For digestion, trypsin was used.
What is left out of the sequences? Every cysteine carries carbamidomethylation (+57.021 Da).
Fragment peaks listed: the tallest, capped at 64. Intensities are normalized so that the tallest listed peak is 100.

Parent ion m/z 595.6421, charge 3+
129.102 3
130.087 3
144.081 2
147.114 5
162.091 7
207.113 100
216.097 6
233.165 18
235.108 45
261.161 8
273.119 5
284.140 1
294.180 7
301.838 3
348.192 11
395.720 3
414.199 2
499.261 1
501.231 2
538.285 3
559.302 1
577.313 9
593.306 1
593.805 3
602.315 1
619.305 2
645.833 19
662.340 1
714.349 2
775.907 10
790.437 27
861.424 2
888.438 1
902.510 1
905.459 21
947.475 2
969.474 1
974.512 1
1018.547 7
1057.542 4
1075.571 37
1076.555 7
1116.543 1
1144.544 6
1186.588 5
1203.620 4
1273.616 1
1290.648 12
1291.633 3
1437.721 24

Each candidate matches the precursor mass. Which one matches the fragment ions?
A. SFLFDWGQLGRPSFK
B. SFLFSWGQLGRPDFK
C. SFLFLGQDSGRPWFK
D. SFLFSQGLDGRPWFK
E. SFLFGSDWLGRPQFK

The answer is D. Looking at matched b and y ions, we get 8 for A, 10 for B, 11 for C, 17 for D and 8 for E.

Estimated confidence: firm, 99%
Labelled peaks:
y1 147.114
y2 294.180
y4 577.313
y6 790.437
y6^2+ 395.720
y7 905.459
y8 1018.547
y9 1075.571
y9^2+ 538.285
y10 1203.620
y10^2+ 602.315
y11 1290.648
y11^2+ 645.833
y12 1437.721
y13^2+ 775.907
b2 235.108
b3 348.192
y1-H2O 129.102
y1-NH3 130.087
y4-H2O 559.302
y7-NH3 888.438
y9-H2O 1057.542
y10-NH3 1186.588
y10-H2O^2+ 593.306
y10-NH3^2+ 593.805
y11-NH3 1273.616
a2 207.113
internal-SQ 216.097
internal-FL-CO 233.165
internal-FL 261.161
internal-SQG 273.119
internal-PW 284.140
internal-QGLD 414.199